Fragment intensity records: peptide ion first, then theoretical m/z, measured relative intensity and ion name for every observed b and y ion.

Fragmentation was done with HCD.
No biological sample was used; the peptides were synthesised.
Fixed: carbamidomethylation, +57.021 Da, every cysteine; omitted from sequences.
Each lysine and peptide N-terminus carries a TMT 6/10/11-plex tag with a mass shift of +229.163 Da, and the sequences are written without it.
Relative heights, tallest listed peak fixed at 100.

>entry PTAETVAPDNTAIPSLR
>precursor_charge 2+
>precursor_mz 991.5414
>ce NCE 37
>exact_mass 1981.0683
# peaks
871.500 (100)(y8) 899.504 (75)(b7) 729.398 (73)(b5) 175.119 (64)(y1) 628.350 (64)(b4) 472.288 (56)(y4)
828.466 (51)(b6) 428.271 (39)(b2) 499.308 (31)(b3) 1083.579 (27)(y10) 1154.616 (18)(y11) 1354.733 (15)(y13)
656.409 (12)(y6) 757.457 (12)(y7) 288.203 (11)(y2) 585.372 (11)(y5) 1111.583 (10)(b9) 1253.685 (8)(y12)
1807.964 (8)(b16) 1483.775 (7)(y14) 1554.812 (7)(y15) 627.346 (4)(y12^2) 1225.626 (4)(b10) 1655.860 (4)(y16)
327.223 (3)(b1) 1510.795 (3)(b13) 375.235 (2)(y3) 986.527 (2)(y9) 1326.674 (2)(b11) 1397.711 (2)(b12)

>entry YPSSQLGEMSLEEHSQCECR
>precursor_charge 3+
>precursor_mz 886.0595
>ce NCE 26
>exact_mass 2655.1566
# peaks
839.313 (100)(y6) 976.372 (100)(y7) 1132.472 (100)(y19^2) 393.234 (50)(b1) 792.409 (50)(b5) 909.432 (50)(b14^2)
952.949 (50)(b15^2) 1091.557 (50)(b8) 1105.415 (50)(y8) 1161.514 (50)(b18^2) 1234.458 (50)(y9)

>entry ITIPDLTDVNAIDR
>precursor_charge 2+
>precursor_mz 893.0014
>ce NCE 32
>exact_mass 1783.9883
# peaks
557.386 (100)(b3) 1228.617 (97)(y11) 444.302 (75)(b2) 343.254 (61)(b1) 175.119 (56)(y1) 687.378 (56)(y6)
1016.537 (40)(y9) 769.466 (36)(b5) 1442.749 (36)(y13) 1098.624 (25)(b8) 1341.701 (12)(y12) 1610.884 (12)(b13)
882.550 (6)(b6) 903.453 (5)(y8) 290.146 (4)(y2) 474.267 (4)(y4) 588.310 (4)(y5) 614.812 (4)(y11^2)
802.405 (4)(y7) 983.597 (4)(b7) 1131.564 (4)(y10) 1197.693 (4)(b9) 1311.736 (3)(b10) 1382.773 (3)(b11)
403.230 (2)(y3) 1495.857 (1)(b12)

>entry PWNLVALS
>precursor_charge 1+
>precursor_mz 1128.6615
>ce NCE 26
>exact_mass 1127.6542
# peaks
1023.619 (100)(b7) 839.498 (96)(b5) 910.535 (88)(b6) 740.429 (50)(b4) 627.345 (21)(b3) 513.302 (10)(b2)

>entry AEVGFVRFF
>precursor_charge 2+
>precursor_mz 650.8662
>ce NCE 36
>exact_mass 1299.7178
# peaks
494.793 (100)(b7^2) 733.408 (88)(b5) 586.340 (67)(b4) 430.250 (53)(b2) 871.482 (31)(y7) 301.207 (26)(b1)
832.477 (26)(b6) 529.318 (24)(b3) 313.155 (23)(y2) 1000.525 (21)(y8) 772.414 (20)(y6) 568.324 (19)(y4)
166.086 (10)(y1) 469.256 (8)(y3) 715.393 (5)(y5)

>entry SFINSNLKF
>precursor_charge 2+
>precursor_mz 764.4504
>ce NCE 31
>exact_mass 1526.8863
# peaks
681.911 (100)(b8^2) 691.398 (54)(b4) 464.271 (46)(b2) 951.546 (44)(y6) 317.202 (38)(b1) 577.355 (35)(b3)
523.344 (34)(y2) 837.503 (24)(y5) 892.473 (23)(b6) 1005.557 (21)(b7) 1064.630 (21)(y7) 750.471 (20)(y4)
1211.699 (18)(y8) 636.428 (15)(y3) 778.430 (15)(b5)

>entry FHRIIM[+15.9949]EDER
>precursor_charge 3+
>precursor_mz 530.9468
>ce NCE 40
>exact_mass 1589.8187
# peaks
304.162 (100)(y2) 175.119 (45)(y1) 335.703 (12)(b3^2) 377.239 (7)(b1) 514.298 (6)(b2) 448.787 (5)(b5^2)
419.188 (4)(y3) 548.231 (4)(y4) 644.339 (4)(b8^2) 392.245 (3)(b4^2) 257.652 (2)(b2^2) 1214.595 (2)(y9)

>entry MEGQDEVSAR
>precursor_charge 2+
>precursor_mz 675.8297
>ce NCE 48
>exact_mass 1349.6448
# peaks
175.119 (100)(y1) 790.360 (63)(b5) 561.299 (44)(y5) 361.211 (41)(b1) 490.253 (37)(b2) 432.257 (36)(y4)
919.403 (22)(b6) 547.275 (20)(b3) 246.156 (19)(y2) 675.333 (18)(b4) 861.406 (11)(y8) 676.326 (10)(y6)
990.449 (5)(y9) 1018.471 (2)(b7) 804.385 (1)(y7)

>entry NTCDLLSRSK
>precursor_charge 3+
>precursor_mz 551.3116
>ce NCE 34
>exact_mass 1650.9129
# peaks
466.808 (100)(y6^2) 720.318 (49)(b4) 463.308 (14)(y2) 833.402 (11)(b5) 376.276 (7)(y1) 344.213 (5)(b1)
595.313 (5)(b8^2) 654.861 (5)(y9^2) 410.266 (3)(y5^2) 445.261 (3)(b2) 604.337 (3)(y8^2) 946.487 (3)(b6)
353.724 (2)(y4^2) 524.322 (2)(y7^2) 605.291 (2)(b3) 638.829 (2)(b9^2) 706.441 (1)(y4)

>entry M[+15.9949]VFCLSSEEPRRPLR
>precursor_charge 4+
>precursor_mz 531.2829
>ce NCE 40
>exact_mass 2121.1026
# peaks
476.274 (100)(b2) 377.206 (68)(b1) 613.834 (65)(y10^2) 623.342 (45)(b3) 397.759 (36)(y6^2) 175.119 (31)(y1)
670.376 (29)(y11^2) 570.318 (20)(y9^2) 385.256 (19)(y3) 750.391 (19)(y12^2) 783.373 (16)(b4) 265.508 (14)(y6^3)
462.280 (12)(y7^2) 409.558 (10)(y10^3) 526.802 (6)(y8^2) 308.523 (4)(y7^3) 380.548 (3)(y9^3) 447.253 (3)(y11^3)
823.925 (3)(y13^2) 271.182 (2)(y4^2) 500.596 (2)(y12^3) 896.457 (2)(b5) 288.203 (1)(y2)

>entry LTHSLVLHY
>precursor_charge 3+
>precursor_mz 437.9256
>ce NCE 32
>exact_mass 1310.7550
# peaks
319.140 (100)(y2) 334.700 (96)(b4^2) 444.302 (90)(b2) 391.242 (72)(b5^2) 440.776 (63)(b6^2) 291.184 (43)(b3^2)
343.254 (36)(b1) 182.081 (32)(y1) 668.393 (21)(b4) 880.545 (21)(b6) 993.629 (17)(b7) 581.361 (16)(b3)
731.409 (15)(y6) 781.477 (15)(b5) 531.293 (14)(y4) 432.224 (10)(y3) 644.377 (10)(y5) 434.737 (4)(y7^2)

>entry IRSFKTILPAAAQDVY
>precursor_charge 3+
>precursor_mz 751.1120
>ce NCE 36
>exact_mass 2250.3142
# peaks
709.468 (100)(b8^2) 793.513 (65)(b10^2) 829.032 (60)(b11^2) 652.926 (55)(b7^2) 986.093 (40)(b14^2) 864.550 (29)(b12^2)
182.081 (19)(y1) 596.384 (14)(b6^2) 757.995 (13)(b9^2) 281.150 (10)(y2) 928.580 (6)(b13^2) 545.860 (4)(b5^2)
1417.930 (4)(b8) 343.254 (3)(b1) 250.181 (1)(b2^2) 499.355 (1)(b2)